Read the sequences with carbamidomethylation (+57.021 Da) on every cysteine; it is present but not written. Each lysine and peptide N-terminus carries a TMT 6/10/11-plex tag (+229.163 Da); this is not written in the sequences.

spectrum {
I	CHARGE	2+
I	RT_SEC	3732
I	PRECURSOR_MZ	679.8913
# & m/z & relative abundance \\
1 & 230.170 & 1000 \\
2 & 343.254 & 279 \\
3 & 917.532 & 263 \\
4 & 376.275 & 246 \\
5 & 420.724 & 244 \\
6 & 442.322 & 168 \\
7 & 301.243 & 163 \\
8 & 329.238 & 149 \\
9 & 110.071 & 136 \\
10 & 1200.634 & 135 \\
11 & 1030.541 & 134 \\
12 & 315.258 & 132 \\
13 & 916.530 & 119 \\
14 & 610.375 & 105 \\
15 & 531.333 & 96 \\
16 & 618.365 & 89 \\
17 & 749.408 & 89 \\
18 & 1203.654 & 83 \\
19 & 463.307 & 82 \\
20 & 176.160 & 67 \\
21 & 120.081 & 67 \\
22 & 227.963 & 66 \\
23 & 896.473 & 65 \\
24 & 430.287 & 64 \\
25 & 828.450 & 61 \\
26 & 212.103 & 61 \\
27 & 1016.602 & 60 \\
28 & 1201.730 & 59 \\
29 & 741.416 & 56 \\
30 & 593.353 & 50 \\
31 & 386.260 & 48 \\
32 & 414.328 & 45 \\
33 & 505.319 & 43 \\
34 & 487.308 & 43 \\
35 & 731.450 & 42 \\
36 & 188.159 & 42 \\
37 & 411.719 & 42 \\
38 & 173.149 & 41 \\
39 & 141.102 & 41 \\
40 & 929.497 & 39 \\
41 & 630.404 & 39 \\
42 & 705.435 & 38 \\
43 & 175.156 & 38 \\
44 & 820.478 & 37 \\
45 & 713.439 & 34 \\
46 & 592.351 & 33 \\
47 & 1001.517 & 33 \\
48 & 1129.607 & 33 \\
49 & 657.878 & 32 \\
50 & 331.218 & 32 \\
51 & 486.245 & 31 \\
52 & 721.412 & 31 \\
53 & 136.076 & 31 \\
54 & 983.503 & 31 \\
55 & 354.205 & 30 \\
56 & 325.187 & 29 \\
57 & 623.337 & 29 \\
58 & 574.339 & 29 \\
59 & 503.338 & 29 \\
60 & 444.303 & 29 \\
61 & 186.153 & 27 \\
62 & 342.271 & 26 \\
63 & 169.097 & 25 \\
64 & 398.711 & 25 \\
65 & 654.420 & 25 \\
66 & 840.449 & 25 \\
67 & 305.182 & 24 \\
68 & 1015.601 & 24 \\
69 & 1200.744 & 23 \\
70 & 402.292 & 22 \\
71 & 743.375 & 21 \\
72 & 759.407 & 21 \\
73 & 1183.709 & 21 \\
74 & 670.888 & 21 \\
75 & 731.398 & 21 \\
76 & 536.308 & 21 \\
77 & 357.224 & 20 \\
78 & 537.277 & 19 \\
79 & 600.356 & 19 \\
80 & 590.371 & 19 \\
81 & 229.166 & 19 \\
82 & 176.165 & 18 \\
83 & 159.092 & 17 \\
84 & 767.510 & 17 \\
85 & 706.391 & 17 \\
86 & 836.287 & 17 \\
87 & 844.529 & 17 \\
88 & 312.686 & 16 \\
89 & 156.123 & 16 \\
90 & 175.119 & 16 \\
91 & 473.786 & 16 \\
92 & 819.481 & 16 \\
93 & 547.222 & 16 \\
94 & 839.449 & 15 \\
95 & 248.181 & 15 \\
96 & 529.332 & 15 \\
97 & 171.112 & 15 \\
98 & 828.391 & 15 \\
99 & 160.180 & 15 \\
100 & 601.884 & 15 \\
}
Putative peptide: VTTSMFSK, probability 0.99
PTMs: only the fixed ones; Matched intensity: 44%; Protein: Ribosome biogenesis protein NOP53 (CG1785, Q9W3C2); Position in protein: 250-257; Taxon: Drosophila melanogaster
Identified fragments: 230.170 cleaved tag | 376.275 y1 | 301.243 a1 | 329.238 b1 | 1030.541 y7 | 610.375 y3 | 531.333 b3 | 618.365 b4 | 749.408 b5 | 463.307 y2 | 120.081 imm F | 896.473 b6 | 430.287 b2 | 828.450 y5 | 741.416 y4 | 593.353 y3-NH3 | 929.497 y6 | 721.412 a5 | 983.503 b7 | 503.338 a3 | 402.292 a2 | 670.888 parent-H2O++ | 731.398 b5-H2O | 600.356 b4-H2O | 590.371 a4

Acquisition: Species: Drosophila melanogaster. Conditions of this sample: material: embryos; time: 18-24 h after egg laying; extract: anti-HA immunoprecipitation; mixed conditions: BRWD3-HA IP and Oregon-R control IP, 3 replicates each. The protein sample was treated with trypsin for digestion. Acquisition: HCD on Orbitrap Fusion.